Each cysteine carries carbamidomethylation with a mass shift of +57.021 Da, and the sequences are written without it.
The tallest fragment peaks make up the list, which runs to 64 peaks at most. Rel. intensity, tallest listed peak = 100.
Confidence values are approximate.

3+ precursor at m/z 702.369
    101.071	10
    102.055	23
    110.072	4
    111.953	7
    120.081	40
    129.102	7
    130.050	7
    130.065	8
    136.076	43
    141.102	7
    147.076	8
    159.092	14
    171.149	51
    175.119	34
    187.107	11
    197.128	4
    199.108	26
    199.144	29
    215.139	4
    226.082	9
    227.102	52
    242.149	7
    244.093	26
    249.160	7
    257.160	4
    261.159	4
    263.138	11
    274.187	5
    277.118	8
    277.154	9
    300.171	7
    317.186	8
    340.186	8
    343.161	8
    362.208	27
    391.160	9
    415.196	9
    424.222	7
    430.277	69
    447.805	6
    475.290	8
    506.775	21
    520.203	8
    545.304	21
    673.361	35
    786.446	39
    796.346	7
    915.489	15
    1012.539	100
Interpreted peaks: {"101.071": "immonium Q", "102.055": "immonium E", "120.081": "immonium F", "136.076": "immonium Y", "171.149": "a2", "175.119": "y1", "197.128": "VP internal", "199.108": "PE-CO internal", "199.144": "b2", "226.082": "EN-H2O internal", "227.102": "PE internal", "242.149": "IQ internal", "244.093": "EN internal", "249.160": "YL-CO internal", "257.160": "y2-NH3", "261.159": "LF internal", "263.138": "VY internal", "274.187": "y2", "277.118": "FE internal", "277.154": "YL internal", "340.186": "PEI internal", "343.161": "NEV internal", "362.208": "b3", "391.160": "FEN internal", "424.222": "YLF internal", "430.277": "y4", "475.290": "b4", "506.775": "y9++", "520.203": "FENE internal", "545.304": "y5", "673.361": "y6", "786.446": "y7", "915.489": "y8", "1012.539": "y9"}
Hits:
1. VVYLFENEVPEIQDGVVR (0.99)
Modifications: none
Chemical formula: C96H149N23O30
Calculated monoisotopic mass: 2104.0841 Da
Intensity explained: 87%
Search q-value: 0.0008
Specificity: one end was not made by the enzyme
Order taken from the database: F5-V9, G15-V16

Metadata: Taxonomy: Synechococcus elongatus PCC 7942 = FACHB-805. Sample conditions: strain: PCC 7942; material: isolated thylakoid membranes; genotype: wild type; medium: BG11; treatment: growth light (40 µmol photons m-2 s-1); time: 14 days. Proteins were cut into peptides with trypsin. The mass spectrometer was Q Exactive.